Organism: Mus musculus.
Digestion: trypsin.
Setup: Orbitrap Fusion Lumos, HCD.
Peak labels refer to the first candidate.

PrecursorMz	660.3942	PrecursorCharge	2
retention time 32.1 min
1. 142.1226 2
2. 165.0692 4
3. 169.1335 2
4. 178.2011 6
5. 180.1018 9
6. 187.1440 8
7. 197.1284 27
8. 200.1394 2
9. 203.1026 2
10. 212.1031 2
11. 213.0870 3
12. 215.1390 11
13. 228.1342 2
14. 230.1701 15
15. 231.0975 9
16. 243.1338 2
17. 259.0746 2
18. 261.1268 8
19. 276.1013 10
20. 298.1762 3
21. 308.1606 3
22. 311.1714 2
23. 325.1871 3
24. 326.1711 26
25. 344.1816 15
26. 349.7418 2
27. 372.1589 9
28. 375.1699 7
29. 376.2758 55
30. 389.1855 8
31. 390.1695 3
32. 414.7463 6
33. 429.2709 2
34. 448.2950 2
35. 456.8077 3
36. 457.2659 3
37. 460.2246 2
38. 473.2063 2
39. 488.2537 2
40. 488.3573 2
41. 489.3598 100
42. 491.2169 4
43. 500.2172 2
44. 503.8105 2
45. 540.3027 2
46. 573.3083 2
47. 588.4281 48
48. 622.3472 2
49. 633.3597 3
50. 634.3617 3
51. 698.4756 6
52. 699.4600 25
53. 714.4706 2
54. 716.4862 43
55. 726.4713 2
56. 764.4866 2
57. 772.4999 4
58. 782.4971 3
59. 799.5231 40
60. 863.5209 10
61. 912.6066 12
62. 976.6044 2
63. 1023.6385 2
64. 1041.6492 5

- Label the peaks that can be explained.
  y1 +K(+229.16) (376.2758), y2 +L (489.3598), y3 +V (588.4281), y4 +Q (716.4862), y5 +M(+15.99) (863.5209), y6 +L (976.6044), b2 +IT (215.1390), b3 +E (344.1816), b4 +L (457.2659), y4-H2O (698.4756), y4-NH3 (699.4600), y5-CH4SO (799.5231), y6-CH4SO (912.6066), y7-CH4SO (1041.6492), b2-H2O (197.1284), b3-H2O (326.1711), b5-CH4SO (540.3027), a2 (187.1440), a4 (429.2709), int QV-CO (200.1394), int TE-CO (203.1026), int TE-H2O (213.0870), int QV (228.1342), int TE (231.0975), int EL (243.1338), int LM(+15.99) (261.1268), int M(+15.99)Q (276.1013), int ELM(+15.99)-H2O (372.1589), int M(+15.99)QV (375.1699), int LM(+15.99)Q (389.1855), int ELM(+15.99) (390.1695), int LM(+15.99)QV (488.2537), int TELM(+15.99) (491.2169), tag ion (230.1701)

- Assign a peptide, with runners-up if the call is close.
  ITELM(+15.99)QVLK(+229.16)
Certainty: very strong
Other candidates: none in contention

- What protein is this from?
  ATP-binding cassette sub-family D member 3 (Abcd3, P55096), residues 391 to 399.

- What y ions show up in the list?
  y1, y2, y3, y4, y5 and y6.

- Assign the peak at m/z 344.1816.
  The ion b3 accounts for m/z 344.1816: the first 3 residues (ITE), charge 1+.